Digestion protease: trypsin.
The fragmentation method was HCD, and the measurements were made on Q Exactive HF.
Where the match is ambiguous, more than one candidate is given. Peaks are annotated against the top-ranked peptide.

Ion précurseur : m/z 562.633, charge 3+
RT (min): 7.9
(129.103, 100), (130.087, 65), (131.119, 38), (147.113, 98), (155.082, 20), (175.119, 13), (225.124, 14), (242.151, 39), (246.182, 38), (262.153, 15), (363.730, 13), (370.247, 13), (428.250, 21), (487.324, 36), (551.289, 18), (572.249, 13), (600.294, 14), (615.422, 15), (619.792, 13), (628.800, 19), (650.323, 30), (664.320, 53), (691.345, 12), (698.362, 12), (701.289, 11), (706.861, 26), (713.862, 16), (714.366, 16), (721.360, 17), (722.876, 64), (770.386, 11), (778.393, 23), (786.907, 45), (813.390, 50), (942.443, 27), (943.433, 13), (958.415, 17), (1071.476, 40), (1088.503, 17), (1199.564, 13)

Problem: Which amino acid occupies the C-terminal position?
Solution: Lysine, i.e. K.

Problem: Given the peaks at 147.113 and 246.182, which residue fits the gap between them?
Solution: Gap 99.069: valine (V), residue mass 99.068.

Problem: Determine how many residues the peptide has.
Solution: Length: 15 residues.

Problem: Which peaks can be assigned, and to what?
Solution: 147.113 is y1 +K; 246.182 is y2 +V; 487.324 is y5 +GAI; 615.422 is y6 +K; 722.876 is y13++; 786.907 is y14++ +Q; 242.151 is b2 +LQ; 698.362 is b6; 813.390 is b7 +D; 942.443 is b8 +E; 1071.476 is b9 +E; 1199.564 is b10 +K; 600.294 is b10++; 628.800 is b11++ +G; 664.320 is b12++ +A; 129.103 is y1-H2O; 130.087 is y1-NH3; 363.730 is y7-H2O++; 428.250 is y8-H2O++; 714.366 is y13-NH3++; 778.393 is y14-NH3++; 225.124 is b2-NH3; 619.792 is b11-H2O++; 370.247 is internal-KGAI

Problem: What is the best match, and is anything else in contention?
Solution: LQGRNEDEEKGAIVK
How sure: 99%

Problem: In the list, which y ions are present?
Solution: y1, y2, y5, y6, y13 and y14.

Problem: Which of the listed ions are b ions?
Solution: b2, b6, b7, b8, b9, b10, b11 and b12.

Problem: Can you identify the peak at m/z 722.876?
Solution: The peak at m/z 722.876 is y13++: the last 13 residues (GRNEDEEKGAIVK), charge 2+.

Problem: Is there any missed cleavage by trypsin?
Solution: The count is 2, after R4 and K10.